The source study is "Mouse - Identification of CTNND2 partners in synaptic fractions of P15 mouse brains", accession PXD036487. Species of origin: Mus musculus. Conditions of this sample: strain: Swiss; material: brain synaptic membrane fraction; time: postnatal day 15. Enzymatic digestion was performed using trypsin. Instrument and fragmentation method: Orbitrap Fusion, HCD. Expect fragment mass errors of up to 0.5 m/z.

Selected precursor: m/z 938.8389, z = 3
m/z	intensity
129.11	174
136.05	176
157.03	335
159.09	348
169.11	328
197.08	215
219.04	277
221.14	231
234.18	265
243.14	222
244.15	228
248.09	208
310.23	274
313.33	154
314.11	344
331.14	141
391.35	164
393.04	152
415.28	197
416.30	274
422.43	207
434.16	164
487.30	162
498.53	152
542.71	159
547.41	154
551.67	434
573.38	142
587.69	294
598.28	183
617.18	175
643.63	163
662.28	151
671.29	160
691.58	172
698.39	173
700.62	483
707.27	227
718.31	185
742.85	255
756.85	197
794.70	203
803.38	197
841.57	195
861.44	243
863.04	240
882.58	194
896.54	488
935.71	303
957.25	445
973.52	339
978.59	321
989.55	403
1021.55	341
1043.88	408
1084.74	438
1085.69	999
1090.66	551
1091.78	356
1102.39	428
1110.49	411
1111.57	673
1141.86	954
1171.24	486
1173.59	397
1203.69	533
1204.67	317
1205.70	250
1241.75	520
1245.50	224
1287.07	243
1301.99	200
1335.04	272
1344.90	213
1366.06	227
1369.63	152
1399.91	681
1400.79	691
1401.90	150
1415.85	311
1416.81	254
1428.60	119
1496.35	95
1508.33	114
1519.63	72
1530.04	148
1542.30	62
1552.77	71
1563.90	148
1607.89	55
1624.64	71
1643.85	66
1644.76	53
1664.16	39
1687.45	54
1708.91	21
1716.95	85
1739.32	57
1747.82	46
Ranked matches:
- LTDKSEDALEALEPVLTSQNILSISK, probability 0.99
PTMs: none
Calculated mass: 2813.4910 Da
Explained intensity: 33%
Protein's organism: Mus musculus
Fragment matches:
y_2: 234.18
y_4: 434.16
y_5: 547.41
y_9: 989.55
y_10: 1090.66
y_11: 1203.69
y_13: 1399.91
y_13²⁺: 700.62
b_9: 973.52
b_9²⁺: 487.30
b_10²⁺: 551.67
b_11: 1173.59
b_13: 1415.85
b_14²⁺: 756.85
b_16²⁺: 863.04
b_18²⁺: 957.25
b_25²⁺: 1335.04
y_1-H2O: 129.11
y_4-H2O: 416.30
y_13-H2O²⁺: 691.58
b_2-H2O: 197.08
y_10+i: 1091.78
y_11+i: 1204.67
y_13+i: 1400.79
b_13+i: 1416.81